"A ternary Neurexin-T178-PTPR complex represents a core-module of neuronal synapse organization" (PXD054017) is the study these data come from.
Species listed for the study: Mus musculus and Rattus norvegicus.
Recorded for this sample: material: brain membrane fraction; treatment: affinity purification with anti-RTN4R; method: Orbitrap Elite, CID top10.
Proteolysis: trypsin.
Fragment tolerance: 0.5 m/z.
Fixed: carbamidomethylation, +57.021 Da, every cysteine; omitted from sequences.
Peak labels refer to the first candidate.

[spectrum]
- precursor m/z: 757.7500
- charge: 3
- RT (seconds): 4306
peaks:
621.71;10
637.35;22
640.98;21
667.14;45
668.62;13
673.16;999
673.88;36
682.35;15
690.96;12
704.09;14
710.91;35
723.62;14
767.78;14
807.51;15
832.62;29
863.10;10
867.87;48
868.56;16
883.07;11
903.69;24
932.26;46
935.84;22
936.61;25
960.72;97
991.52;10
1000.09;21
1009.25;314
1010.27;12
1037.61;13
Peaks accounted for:
- y(21)+++, 673.16
- y(21)++, 1009.25
- y(20)++, 960.72
- y(17)++, 867.87
- y(19)++, 932.26
- y(22)+++, 710.91
- y(16)++, 832.62
- y(18)++, 903.69
- y(6), 637.35
- y(21)-H2O++, 1000.09
ID: (+27.99)-ILPGGAAEQAGKLTEAVSAFGKK (probable)
Formula: C101H167N27O32; Precursor mass error: +0.5 ppm; Matched intensity: 83%; Measured neutral mass: 2270.228 Da